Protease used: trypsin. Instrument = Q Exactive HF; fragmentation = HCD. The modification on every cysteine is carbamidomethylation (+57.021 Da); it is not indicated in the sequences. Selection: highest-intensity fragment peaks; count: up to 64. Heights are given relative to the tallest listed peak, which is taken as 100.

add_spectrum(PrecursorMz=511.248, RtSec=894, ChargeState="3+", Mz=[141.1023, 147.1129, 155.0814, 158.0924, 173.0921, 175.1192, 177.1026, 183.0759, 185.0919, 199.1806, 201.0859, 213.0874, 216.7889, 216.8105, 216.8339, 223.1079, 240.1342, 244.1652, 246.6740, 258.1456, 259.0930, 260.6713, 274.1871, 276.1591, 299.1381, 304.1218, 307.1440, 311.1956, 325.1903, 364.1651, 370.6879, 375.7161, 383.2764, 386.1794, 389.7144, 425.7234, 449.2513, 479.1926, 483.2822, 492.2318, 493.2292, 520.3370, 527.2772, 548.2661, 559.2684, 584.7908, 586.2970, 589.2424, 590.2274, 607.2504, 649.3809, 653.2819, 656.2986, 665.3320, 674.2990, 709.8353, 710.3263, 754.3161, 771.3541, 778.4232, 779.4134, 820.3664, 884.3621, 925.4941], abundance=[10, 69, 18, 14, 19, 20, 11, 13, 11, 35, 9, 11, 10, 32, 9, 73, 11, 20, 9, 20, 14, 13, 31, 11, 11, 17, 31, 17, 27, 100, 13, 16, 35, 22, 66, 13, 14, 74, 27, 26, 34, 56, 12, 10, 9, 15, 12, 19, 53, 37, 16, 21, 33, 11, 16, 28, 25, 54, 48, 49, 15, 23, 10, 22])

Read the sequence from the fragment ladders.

The precursor, m/z 511.248 with charge state 3+, has neutral mass 1530.722 Da.

y ladder from the C-terminus, baseline water + proton = 19.018:
y1 147.1129: +128.0951 = K
y2 307.1440: +160.0311 = C(+57.02)
y3 364.1651: +57.0211 = G
y4 479.1926: +115.0275 = D
y5 607.2504: +128.0578 = Q
y6 754.3161: +147.0657 = F
Mass difference, last y ion to MH+: 777.41 = an unread stretch

b ions, from the N-terminus, starting at a proton (1.007):
b 383.2764: +382.2691 = an unread stretch
b 520.3370: +137.0606 = H
b 649.3809: +129.0439 = E
b 778.4232: +129.0423 = E
b 925.4941: +147.0709 = F

These singly charged ions give only part of the sequence: (382.2691 Da)HEEFQDGCK.

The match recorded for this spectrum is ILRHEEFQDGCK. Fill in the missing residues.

382.2691 Da is ILR, whose residues add up to 382.269.
Peptide mass: 1530.725 Da (calculated).

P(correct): 99%
Peaks accounted for: y1+ = 147.1129, a2+ = 199.1806, int EE = 259.0930, b4++ = 260.6713, y2+ = 307.1440, b5++ = 325.1903, y3+ = 364.1651, b3+ = 383.2764, b6++ = 389.7144, y4+ = 479.1926, b4+ = 520.3370, b8++ = 527.2772, b9++ = 584.7908, y5-H2O+ = 589.2424, y5-NH3+ = 590.2274, y5+ = 607.2504, b5+ = 649.3809, y10++ = 653.2819, y6+ = 754.3161, b6+ = 778.4232, b7+ = 925.4941